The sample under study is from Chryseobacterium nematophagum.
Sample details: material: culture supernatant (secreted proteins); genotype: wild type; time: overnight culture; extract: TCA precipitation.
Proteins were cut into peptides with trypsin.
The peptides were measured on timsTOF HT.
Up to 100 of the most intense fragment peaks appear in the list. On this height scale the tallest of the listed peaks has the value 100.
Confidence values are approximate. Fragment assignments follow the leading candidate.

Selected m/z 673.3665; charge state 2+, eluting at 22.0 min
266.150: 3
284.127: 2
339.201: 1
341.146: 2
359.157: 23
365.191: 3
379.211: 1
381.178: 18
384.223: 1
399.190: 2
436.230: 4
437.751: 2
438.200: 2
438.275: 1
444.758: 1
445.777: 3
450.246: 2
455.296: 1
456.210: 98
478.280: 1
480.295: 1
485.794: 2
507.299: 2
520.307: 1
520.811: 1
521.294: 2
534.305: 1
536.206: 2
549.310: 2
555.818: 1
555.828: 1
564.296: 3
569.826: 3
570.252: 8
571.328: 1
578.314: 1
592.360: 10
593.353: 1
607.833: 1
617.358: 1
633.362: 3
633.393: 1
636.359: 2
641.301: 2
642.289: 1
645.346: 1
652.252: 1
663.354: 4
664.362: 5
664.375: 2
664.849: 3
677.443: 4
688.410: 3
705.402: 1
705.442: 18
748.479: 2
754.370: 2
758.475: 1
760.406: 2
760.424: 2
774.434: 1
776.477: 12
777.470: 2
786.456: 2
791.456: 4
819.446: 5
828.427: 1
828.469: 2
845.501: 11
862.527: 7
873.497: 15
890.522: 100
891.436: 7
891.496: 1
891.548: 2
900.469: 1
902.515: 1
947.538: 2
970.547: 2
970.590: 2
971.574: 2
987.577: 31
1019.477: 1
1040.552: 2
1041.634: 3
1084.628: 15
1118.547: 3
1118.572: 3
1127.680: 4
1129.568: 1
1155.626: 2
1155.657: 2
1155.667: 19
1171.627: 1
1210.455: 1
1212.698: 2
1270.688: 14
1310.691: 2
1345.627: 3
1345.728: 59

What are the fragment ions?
{"266.150": "int(PPA)", "341.146": "y4-H2O", "359.157": "y4", "365.191": "int(VQH)", "379.211": "int(QHI)", "381.178": "int(PPAD)", "436.230": "int(HIAN)", "438.200": "y5-H2O", "438.275": "b4-NH3", "450.246": "int(QHIA)", "455.296": "b4", "456.210": "y5", "478.280": "int(VQHI)", "534.305": "b10-NH3++", "569.826": "b11-NH3++", "570.252": "y6", "592.360": "b5", "664.362": "precursor-H2O++", "664.849": "precursor-NH3++", "677.443": "a6", "688.410": "b6-NH3", "705.442": "b6", "748.479": "a7", "754.370": "y8", "758.475": "b7-H2O", "776.477": "b7", "862.527": "a8", "873.497": "b8-NH3", "890.522": "b8", "891.436": "y9", "970.547": "b9-NH3", "987.577": "b9", "1084.628": "b10", "1118.547": "y11", "1155.667": "b11", "1270.688": "b12", "1345.728": "precursor"}

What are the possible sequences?
1. VKVQHIANPPADG 99%